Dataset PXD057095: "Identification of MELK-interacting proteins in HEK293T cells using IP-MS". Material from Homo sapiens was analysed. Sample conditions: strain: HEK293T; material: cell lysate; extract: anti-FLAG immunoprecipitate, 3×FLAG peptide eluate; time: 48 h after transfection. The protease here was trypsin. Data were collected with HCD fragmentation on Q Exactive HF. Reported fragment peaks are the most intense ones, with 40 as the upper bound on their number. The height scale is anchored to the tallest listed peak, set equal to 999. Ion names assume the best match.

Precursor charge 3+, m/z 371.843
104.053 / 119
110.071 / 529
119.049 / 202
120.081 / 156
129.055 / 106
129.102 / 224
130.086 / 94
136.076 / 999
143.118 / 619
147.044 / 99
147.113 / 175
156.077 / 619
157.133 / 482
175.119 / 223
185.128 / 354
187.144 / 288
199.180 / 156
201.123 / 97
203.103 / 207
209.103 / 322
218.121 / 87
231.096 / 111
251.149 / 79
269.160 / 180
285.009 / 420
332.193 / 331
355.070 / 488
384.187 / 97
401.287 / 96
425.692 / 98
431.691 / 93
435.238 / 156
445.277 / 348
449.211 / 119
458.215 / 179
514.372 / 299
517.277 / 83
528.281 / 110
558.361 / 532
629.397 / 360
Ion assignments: y(1) (156.077), y(2) (269.160), y(3) (384.187), y(2)-18 (251.149), y(7)-17(2+) (431.691), imm(M) (104.053), imm(H) (110.071), imm(Y) (136.076)
Best hit: YAHLNMDLH
Reliability: possible, 45%